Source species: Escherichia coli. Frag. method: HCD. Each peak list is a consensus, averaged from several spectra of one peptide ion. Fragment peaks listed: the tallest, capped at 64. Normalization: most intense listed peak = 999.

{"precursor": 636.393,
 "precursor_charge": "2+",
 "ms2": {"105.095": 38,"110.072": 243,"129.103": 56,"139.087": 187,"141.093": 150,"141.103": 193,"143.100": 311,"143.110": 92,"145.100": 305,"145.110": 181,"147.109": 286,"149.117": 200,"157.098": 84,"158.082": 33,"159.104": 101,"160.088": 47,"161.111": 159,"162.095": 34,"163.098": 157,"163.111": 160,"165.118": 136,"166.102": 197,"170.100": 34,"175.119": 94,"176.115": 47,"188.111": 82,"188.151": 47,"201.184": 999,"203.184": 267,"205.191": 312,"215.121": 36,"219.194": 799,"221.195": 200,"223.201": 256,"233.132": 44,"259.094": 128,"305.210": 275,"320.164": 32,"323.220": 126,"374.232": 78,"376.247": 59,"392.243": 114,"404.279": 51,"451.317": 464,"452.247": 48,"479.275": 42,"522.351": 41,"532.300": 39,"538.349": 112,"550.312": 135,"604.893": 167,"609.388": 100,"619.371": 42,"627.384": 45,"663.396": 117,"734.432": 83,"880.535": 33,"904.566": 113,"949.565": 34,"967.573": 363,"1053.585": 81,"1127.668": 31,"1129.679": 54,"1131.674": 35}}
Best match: (itraq8)-SSALASK(itraq8)
Chance of being right: 0.90
PTMs: an iTRAQ 8-plex tag on the N-terminus and an iTRAQ 8-plex tag on K7
Molecular formula: C41[13C]14H98N14[15N]2O17
Bond coverage: 6 of 6
Protein match: Carbamoyl phosphate synthase large chain (carB, P00968)
Residues whose order the peaks leave open: none
Identified fragments:
y1 451.317
tag ion 305.210
b3 550.312
b4 663.396
b1 392.243
y2 538.349
y3 609.388
b5 734.432
p-H2O++ 627.384
b2 479.275
b3-H2O 532.300
y6 880.535